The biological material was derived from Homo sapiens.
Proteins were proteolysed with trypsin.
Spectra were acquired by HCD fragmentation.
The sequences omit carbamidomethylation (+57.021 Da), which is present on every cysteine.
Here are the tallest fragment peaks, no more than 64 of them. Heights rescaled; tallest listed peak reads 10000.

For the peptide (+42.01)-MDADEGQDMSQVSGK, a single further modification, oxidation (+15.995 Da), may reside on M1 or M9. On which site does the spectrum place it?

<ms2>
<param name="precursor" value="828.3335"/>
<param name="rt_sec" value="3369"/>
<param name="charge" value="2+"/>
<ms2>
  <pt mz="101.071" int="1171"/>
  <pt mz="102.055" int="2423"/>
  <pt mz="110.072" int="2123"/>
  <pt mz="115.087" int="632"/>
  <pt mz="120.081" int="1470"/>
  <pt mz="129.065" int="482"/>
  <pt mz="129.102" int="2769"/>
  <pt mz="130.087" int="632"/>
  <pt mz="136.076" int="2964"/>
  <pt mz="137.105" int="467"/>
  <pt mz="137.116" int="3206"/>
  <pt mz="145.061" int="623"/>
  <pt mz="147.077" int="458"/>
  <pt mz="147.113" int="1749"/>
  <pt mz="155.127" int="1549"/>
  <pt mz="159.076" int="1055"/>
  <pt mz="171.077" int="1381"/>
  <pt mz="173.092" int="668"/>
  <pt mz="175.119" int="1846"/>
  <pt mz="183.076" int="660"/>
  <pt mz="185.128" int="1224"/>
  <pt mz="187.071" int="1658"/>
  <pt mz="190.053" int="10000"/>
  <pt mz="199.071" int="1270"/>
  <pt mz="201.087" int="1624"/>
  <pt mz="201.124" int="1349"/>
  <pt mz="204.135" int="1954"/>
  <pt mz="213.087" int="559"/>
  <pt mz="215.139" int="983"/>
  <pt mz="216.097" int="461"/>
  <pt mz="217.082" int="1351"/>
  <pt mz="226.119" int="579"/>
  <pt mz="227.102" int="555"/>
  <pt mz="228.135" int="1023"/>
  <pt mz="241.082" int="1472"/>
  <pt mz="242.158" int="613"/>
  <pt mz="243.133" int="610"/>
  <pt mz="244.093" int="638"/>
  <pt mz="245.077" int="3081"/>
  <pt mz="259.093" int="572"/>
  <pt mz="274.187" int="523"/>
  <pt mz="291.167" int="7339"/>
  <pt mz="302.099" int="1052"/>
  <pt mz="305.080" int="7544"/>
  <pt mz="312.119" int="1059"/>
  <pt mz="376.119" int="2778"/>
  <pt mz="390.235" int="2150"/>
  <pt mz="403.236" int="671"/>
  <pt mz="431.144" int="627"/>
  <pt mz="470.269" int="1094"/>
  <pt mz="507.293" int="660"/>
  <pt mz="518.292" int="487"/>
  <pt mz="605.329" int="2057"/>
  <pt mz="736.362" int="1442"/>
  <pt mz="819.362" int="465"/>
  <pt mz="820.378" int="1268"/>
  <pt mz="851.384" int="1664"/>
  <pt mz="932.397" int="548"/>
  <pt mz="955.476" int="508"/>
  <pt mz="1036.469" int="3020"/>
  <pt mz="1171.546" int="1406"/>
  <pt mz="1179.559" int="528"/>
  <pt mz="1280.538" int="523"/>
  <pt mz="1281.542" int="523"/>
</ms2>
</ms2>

With the modification at M1, the peptide reads (+42.01)-M(+15.99)DADEGQDMSQVSGK. M1 fits b1 at 190.053, b2 at 305.080 and y10 at 1036.469; the alternative, M9, fails to.

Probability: 99%
Ions assigned: {"imm Q": 101.071, "imm E": 102.055, "y1-18": 129.102, "y1-17": 130.087, "internal SG": 145.061, "y1": 147.113, "internal DA-28": 159.076, "internal DA": 187.071, "b1": 190.053, "y2": 204.135, "internal SQ": 216.097, "internal DE-28": 217.082, "internal QV": 228.135, "b2-64": 241.082, "internal QD": 244.093, "internal DE": 245.077, "y3": 291.167, "internal DAD": 302.099, "b2": 305.080, "b3-64": 312.119, "b3": 376.119, "y4": 390.235, "internal DADE": 431.144, "y5": 518.292, "y6": 605.329, "y7": 736.362, "y8": 851.384, "y10": 1036.469, "y12": 1280.538, "y12 isotope": 1281.542}